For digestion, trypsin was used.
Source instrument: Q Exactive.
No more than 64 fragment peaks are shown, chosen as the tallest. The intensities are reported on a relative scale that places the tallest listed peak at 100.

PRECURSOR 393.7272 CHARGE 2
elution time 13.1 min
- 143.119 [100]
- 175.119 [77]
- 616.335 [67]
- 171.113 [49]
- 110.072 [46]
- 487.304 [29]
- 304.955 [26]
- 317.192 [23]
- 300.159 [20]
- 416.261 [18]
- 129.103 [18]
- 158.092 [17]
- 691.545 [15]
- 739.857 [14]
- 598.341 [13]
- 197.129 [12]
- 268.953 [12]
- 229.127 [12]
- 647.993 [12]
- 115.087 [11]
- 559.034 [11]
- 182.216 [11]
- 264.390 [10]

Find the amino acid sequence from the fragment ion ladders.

The neutral mass of the precursor (m/z 393.7272, 2+) is 785.440 Da.

Series: y; read from: C-terminus; start: water plus a proton (19.018):
y1 175.119: +156.101 = R
y3 317.192: +142.073 = a mass that would fit A + A
y4 416.261: +99.069 = V
y5 487.304: +71.043 = A
y6 616.335: +129.031 = E
Mass difference, last y ion to MH+: 170.11 = a gap that may be A + V, or G + L/I (this step gives no order)

Start at 1.007 (a proton) and follow the b series from the N-terminus:
b2 171.113: +170.106 = a gap that may be A + V, or G + L/I (this step gives no order)
b3 300.159: +129.046 = E

Result: <gap 170.106>EAV<gap 142.073>R, incomplete where a mass is shown.

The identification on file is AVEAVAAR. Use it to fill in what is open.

AV accounts for the 170.106 gap (calc. 170.106).
AA accounts for the 142.073 gap (calc. 142.074).
The whole peptide comes to 785.440 Da, against 785.440 measured.

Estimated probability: 99%
Peak identities:
  175.12 y(1)
  317.19 y(3)
  416.26 y(4)
  487.30 y(5)
  616.34 y(6)
  171.11 b(2)
  300.16 b(3)
  158.09 y(1)-NH3
  229.13 y(2)-NH3
  598.34 y(6)-H2O
  143.12 a(2)